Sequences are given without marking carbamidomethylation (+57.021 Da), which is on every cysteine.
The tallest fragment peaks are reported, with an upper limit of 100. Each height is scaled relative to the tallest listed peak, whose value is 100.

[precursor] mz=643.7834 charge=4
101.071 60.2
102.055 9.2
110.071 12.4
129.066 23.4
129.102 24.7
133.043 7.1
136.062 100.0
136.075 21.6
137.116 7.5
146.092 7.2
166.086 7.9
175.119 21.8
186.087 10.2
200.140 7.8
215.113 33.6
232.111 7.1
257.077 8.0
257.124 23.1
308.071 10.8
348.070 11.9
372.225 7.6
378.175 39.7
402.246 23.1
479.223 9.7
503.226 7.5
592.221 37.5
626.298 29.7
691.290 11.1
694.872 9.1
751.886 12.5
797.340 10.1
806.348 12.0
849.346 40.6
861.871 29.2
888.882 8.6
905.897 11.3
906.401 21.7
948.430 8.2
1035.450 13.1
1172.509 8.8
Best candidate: AGQVM(+15.99)CVAQGSGHTHSVGTVCCSR(+10.01) (prob. 0.90)
Mods: oxidation on M5 and a heavy SILAC label on R24; Calculated mass: 2571.1074 Da; Error: -1.1 ppm; Matched intensity: 47%; Bonds covered: 11 of 23; From protein: Transducin beta-like protein 3 (TBL3, Q12788); Residues: 408-431; Neutral mass: 2571.104 Da; Residues whose order the peaks leave open: A1-G2, V4-M5, C6-V7, A8-Q9, G10-T14, G18-T19, C21-R24
What each peak is: 101.07 [a(2)], 110.07 [immonium H], 129.07 [b(2)], 133.04 [immonium C(cam)], 186.09 [internal-GQ], 257.12 [b(3)], 308.07 [internal-M(+15.99)C], 503.23 [b(5)], 592.22 [y(4)], 691.29 [y(5)], 797.34 [y(15)-H2O++], 806.35 [y(15)++], 849.35 [y(7)], 861.87 [y(16)-NH3++], 905.90 [y(17)++], 906.40 [y(17)++ iso1], 948.43 [y(8)], 1035.45 [y(9)], 1172.51 [y(10)]

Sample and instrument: Taxonomy: Homo sapiens. Sample conditions: strain: HEK293T; material: nuclear extract pull-down; extract: mononucleosome pull-down, in-gel digest; bait: H2AK119ub1 mononucleosome and unmodified H2A mononucleosome mixed. Enzyme used for proteolysis: trypsin. Spectra were recorded on Q Exactive using HCD fragmentation.